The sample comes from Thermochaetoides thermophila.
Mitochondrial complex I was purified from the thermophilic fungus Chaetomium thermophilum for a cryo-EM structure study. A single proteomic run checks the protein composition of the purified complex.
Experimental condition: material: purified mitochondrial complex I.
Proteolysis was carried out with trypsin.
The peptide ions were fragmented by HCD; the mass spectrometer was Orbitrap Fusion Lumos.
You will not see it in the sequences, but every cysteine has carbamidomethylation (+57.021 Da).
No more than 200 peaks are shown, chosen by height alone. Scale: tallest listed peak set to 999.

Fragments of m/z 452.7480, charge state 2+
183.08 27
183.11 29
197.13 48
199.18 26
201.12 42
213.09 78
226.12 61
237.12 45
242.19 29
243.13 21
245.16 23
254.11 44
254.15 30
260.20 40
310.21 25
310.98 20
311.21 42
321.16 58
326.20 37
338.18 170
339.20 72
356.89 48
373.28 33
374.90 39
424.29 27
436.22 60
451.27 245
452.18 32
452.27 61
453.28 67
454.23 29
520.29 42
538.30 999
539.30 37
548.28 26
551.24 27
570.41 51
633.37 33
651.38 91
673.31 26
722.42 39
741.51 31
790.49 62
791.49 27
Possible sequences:
1. [Gln->pyro-Glu]-QAALSLYR (confidence 99%)
Mass error: +0.0 ppm
From protein: NADH dehydrogenase [ubiquinone] 1 beta subcomplex subunit 9 (CTHT_0048190, G0SAY0)
Residues: 5-12
Order not shown by the fragments: Q1-A2, S5-L6, Y7-R8
Annotation: y4 (538.30) | y2 (338.18) | y5 (651.38) | a3 (226.12) | b5-H2O (436.22) | y2-NH3 (321.16) | b3 (254.11) | internal-LS (201.12) | y4-H2O (520.29) | y6 (722.42) | y5++ (326.20) | y4 isotope (539.30) | y5-H2O (633.37) | internal-LS-H2O (183.11) | b2 (183.08)